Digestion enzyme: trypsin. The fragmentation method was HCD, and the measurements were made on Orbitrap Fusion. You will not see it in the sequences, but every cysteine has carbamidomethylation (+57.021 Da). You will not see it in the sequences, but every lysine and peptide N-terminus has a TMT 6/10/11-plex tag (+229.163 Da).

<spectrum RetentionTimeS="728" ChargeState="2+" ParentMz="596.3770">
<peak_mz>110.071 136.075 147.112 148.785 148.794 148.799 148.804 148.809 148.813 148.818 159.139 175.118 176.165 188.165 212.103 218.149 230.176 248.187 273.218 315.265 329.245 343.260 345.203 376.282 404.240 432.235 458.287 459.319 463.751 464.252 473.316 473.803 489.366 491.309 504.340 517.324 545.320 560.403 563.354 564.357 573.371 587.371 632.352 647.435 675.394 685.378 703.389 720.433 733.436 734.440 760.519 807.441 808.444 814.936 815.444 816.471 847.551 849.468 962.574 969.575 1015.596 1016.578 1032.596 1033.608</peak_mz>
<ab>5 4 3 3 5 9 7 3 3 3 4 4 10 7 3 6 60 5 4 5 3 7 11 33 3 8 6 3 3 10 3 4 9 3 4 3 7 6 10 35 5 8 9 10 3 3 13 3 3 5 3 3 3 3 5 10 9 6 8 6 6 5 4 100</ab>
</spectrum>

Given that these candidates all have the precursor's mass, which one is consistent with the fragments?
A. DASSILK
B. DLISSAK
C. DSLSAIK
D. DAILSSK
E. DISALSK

It is C, DSLSAIK.

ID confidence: secure, 99%
Assignments: 376.282 -> y1+; 703.389 -> b5+; 345.203 -> b1+; 647.435 -> y4+; 816.471 -> b6+; 632.352 -> b4+; 489.366 -> y2+; 847.551 -> y6+; 587.371 -> precursor-H2O++; 432.235 -> b2+; 545.320 -> b3+; 560.403 -> y3+; 760.519 -> y5+; 517.324 -> a3+; 404.240 -> a2+; 675.394 -> a5+; 685.378 -> b5-H2O+